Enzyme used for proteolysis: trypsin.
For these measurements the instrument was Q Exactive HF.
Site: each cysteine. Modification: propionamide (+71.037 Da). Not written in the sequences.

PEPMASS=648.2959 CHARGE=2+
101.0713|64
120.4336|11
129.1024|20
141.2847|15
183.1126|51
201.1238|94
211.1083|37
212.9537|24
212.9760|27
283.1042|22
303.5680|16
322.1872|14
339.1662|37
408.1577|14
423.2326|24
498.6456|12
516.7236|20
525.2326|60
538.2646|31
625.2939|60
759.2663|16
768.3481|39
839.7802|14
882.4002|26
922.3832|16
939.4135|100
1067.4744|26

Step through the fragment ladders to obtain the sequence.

The precursor ion (m/z 648.2959, charge 2+) has a neutral mass of 1294.577 Da.

y ladder, read from the C-terminal end, beginning with water plus a proton (19.018):
y2 322.1872: +303.1694 = a gap that may be F + R (this step gives no order)
y3 423.2326: +101.0454 = T
y4 538.2646: +115.0320 = D
y5 625.2939: +87.0293 = S
y6 768.3481: +143.0542 = E(+14.02)
y7 882.4002: +114.0521 = N
y8 939.4135: +57.0133 = G
y9 1067.4744: +128.0609 = Q
Beyond the last y ion, up to the whole peptide (MH+): 228.11 = a gap that may be D + L/I, or E + V, or M + P (this step gives no order)

Sequence with mass gaps: [228.11 Da]QGNE[Methyl]SDT[303.1694 Da].

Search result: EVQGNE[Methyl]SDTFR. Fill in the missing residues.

The gap of 228.11 is EV, calculated 228.111.
The gap of 303.1694 is FR, calculated 303.170.
Calculated mass 1294.579 Da; observed 1294.577 Da.

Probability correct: 90%
Peaks accounted for:
- 322.1872: y2
- 423.2326: y3
- 538.2646: y4
- 625.2939: y5
- 768.3481: y6
- 882.4002: y7
- 939.4135: y8
- 1067.4744: y9
- 922.3832: y8-NH3
- 525.2326: y9-H2O 2+
- 211.1083: b2-H2O
- 339.1662: b3-H2O
- 201.1238: a2
- 101.0713: Q immonium